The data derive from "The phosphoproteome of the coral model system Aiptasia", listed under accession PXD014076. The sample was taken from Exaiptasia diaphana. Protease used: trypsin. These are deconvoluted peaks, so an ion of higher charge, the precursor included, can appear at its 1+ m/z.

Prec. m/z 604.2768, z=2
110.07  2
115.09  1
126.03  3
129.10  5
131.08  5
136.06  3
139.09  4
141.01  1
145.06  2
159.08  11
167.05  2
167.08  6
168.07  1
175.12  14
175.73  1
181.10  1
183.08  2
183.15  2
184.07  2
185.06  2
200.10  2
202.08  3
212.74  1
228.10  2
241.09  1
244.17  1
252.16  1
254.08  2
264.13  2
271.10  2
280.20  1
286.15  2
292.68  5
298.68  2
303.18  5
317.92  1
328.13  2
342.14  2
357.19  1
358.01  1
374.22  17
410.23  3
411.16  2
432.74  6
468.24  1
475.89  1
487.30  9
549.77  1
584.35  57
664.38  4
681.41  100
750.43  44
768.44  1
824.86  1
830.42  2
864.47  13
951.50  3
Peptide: TGSNS(+79.97)PPIAQR (confidence 99%)
Chemical formula: C46H79N16O20P
Backbone bonds with an ion: 7 of 10
From protein: peptidylprolyl isomerase (A0A913YA60)
Protein positions: 395-405
Observed mass: 1206.539 Da
Residues whose order the peaks leave open: T1-G2, S3-S5
Peaks accounted for: a2 at 131.08, int. GS at 145.06, b2 at 159.08, y1 at 175.12, int. SN-H2O at 184.07, int. AQ at 200.10, int. SN at 202.08, b3-H2O at 228.10, y2-NH3 at 286.15, y5++ at 292.68, y2 at 303.18, b4-H2O at 342.14, y3-NH3 at 357.19, y3 at 374.22, y8-H3PO4++ at 432.74, y4 at 487.30, y5 at 584.35, y6-NH3 at 664.38, y6 at 681.41, y7-H3PO4 at 750.43, y8-H3PO4 at 864.47, y9-H3PO4 at 951.50